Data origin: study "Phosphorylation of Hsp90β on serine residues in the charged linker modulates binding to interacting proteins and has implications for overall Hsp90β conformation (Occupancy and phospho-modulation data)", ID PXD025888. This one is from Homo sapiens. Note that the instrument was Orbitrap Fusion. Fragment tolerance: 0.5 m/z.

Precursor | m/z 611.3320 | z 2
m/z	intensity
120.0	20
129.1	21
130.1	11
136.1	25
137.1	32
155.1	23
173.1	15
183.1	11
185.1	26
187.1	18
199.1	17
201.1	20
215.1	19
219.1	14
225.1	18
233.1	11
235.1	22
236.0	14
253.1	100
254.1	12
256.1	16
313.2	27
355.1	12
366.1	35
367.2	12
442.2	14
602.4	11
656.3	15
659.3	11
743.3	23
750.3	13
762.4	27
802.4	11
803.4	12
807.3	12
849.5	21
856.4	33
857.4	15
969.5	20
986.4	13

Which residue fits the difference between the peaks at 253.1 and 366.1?
Gap of 113.0 observed, consistent with residue mass 113.1 for leucine or isoleucine (L/I).

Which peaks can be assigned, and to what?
[(155.1, "y1+"), (256.1, "y2+"), (442.2, "y4+"), (656.3, "y6+"), (743.3, "y7+"), (856.4, "y8+"), (969.5, "y9+"), (253.1, "b2+"), (366.1, "b3+"), (137.1, "y1-H2O+"), (235.1, "b2-H2O+"), (762.4, "b7-H2O+"), (225.1, "a2+"), (602.4, "precursor-H2O++"), (857.4, "y8+ isotope")]

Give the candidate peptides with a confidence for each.
DHILSTLGETK(+8)
ID confidence: very strong, 99%

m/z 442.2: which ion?
The peak at m/z 442.2 belongs to y4+, i.e. the last 4 residues (GETK), charge 1+.

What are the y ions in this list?
y1, y2, y4, y6, y7, y8 and y9.

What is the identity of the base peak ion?
Assignment for m/z 253.1: b2+, i.e. the first 2 residues (DH), charge 1+.

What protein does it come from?
Transcription regulator protein BACH1 (BACH1, O14867), residues 604 to 614.